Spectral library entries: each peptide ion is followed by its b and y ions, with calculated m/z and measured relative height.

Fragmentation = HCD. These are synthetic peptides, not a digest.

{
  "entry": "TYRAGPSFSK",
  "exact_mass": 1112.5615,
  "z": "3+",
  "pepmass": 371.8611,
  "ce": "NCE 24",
  "productMz": [147.113,191.110,211.113,234.145,246.632,265.118,275.143,283.153,311.663,323.669,367.185,381.213,421.219,425.233,468.245,492.257,506.764,549.278,565.298,622.320,693.357,733.363,880.431],
  "height": [7,1,2,14,1,1,3,13,1,1,1,8,4,36,19,2,100,22,9,2,2,2,1],
  "label": ["y1","y3++","b3++","y2","b4++","b2","b5++","y5++","y6++","b6++","b7++","y3","b3","y8++","y4","b4","y9++","b5","y5","y6","y7","b7","b8"]
}

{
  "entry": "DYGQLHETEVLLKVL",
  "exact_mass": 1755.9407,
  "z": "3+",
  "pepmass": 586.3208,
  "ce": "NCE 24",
  "productMz": [132.102,231.170,279.098,293.220,336.119,342.755,359.265,472.349,537.230,643.307,647.392,684.502,739.932,813.430,1073.453,1172.522],
  "height": [38,8,19,7,5,7,8,19,11,10,11,7,100,12,16,10],
  "label": ["y1","y2","b2","y5++","b3","y6++","y3","y4","b9++","b11++","y11++","y6","y13++","b14++","b9","b10"]
}

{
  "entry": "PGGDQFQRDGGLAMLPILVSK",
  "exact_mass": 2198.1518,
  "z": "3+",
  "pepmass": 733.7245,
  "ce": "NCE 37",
  "productMz": [147.113,155.081,212.103,234.145,327.130,333.213,446.297,558.247,614.789,650.307,656.434,715.828,772.370,820.896,1115.486,1299.608,1430.648],
  "height": [55,36,16,92,27,28,30,10,34,100,28,48,35,15,10,18,11],
  "label": ["y1","b2","b3","y2","b4","y3","y4","b11++","b12++","b13++","y6","b14++","b15++","b16++","b11","b13","b14"]
}

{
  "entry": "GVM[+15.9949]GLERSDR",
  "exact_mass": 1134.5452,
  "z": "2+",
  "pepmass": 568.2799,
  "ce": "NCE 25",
  "productMz": [157.097,175.119,304.133,361.154,377.178,416.717,474.238,490.235,533.279,603.281,961.441,979.463],
  "height": [7,100,6,5,6,4,5,7,19,8,83,10],
  "label": ["b2","y1","b3","b4","y3","y7++","b5","y8++","y4","b6","b9","y8"]
}

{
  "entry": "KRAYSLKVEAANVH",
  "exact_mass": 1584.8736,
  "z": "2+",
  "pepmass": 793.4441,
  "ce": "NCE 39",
  "productMz": [156.077,255.145,285.203,356.240,369.188,424.261,440.225,473.795,511.262,519.304,538.317,573.835,606.336,609.354,640.305,666.375,719.420,847.515,946.583,1075.626,1146.663,1217.700,1331.743,1430.811],
  "height": [100,13,5,2,4,5,3,4,1,2,5,5,2,5,1,4,11,12,5,7,2,3,12,2],
  "label": ["y1","y2","b2","b3","y3","b7++","y4","b8++","y5","b4","b9++","b10++","b5","b11++","y6","b12++","b6","b7","b8","b9","b10","b11","b12","b13"]
}

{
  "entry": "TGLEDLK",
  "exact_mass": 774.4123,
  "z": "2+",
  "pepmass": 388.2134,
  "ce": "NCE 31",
  "productMz": [147.113,159.076,260.197,272.160,309.179,375.224,504.266,516.230,617.350,674.372],
  "height": [36,36,74,8,4,24,46,4,52,100],
  "label": ["y1","b2","y2","b3","y5++","y3","y4","b5","y5","y6"]
}

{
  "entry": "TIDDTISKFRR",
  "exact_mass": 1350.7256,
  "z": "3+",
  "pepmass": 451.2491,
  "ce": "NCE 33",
  "productMz": [175.119,215.139,403.753,454.277,511.791,569.304,625.846,693.415],
  "height": [36,9,3,30,24,100,11,3],
  "label": ["y1","b2","y6++","y7++","y8++","y9++","y10++","y5"]
}

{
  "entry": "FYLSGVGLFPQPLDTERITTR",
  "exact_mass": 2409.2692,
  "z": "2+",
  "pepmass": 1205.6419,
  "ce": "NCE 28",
  "productMz": [175.119,568.277,646.399,713.886,837.451,872.473,876.490,950.518,984.519,1050.576,1201.654,1426.765,1534.794],
  "height": [22,8,17,14,9,11,100,15,20,12,8,17,22],
  "label": ["y1","b5","y5","y12++","b8","y15++","y7","y17++","b9","y19++","y10","y12","b14"]
}